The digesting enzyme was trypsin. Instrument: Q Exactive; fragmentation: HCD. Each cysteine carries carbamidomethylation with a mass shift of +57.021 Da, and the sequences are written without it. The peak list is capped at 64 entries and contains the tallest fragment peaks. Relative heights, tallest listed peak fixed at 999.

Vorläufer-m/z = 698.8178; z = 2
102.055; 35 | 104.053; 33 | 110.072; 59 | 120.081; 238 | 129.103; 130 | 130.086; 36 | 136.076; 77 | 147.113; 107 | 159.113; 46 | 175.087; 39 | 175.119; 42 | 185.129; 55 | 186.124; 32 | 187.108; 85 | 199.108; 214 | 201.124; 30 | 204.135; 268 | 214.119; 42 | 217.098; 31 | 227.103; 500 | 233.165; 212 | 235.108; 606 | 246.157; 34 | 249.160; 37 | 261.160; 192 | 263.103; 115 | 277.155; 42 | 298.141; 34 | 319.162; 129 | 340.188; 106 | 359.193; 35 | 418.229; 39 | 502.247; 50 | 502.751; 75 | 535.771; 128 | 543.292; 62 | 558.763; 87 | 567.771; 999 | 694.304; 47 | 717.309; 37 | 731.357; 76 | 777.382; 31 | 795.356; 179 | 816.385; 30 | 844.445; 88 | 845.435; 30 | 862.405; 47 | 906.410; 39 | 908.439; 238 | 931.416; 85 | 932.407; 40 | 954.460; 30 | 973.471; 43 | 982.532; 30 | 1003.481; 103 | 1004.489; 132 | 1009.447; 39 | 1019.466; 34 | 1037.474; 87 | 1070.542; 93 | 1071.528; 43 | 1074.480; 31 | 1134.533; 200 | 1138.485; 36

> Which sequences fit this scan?
DFPELTM(ox)EVDGK [high, 99%]

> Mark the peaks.
102.055 [immonium E], 104.053 [immonium M], 120.081 [immonium F], 129.103 [y1-H2O+], 130.086 [y1-NH3+], 147.113 [y1+], 186.124 [y2-H2O+], 187.108 [y2-NH3+], 199.108 [internal PE-CO], 204.135 [y2+], 227.103 [internal PE], 235.108 [a2+], 263.103 [b2+], 319.162 [y3+], 340.188 [internal PEL], 418.229 [y4+], 535.771 [y10-CH4SO++], 558.763 [y10-H2O++], 567.771 [y10++], 694.304 [y6+], 717.309 [internal PELTM(ox)E], 731.357 [y7-CH4SO+], 795.356 [y7+], 844.445 [y8-CH4SO+], 908.439 [y8+], 1019.466 [y9-H2O+], 1037.474 [y9+], 1070.542 [y10-CH4SO+], 1134.533 [y10+]

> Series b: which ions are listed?
b2.

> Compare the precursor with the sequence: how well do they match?
Taking 698.8187 as the calculated m/z, the error equals -1.3 ppm.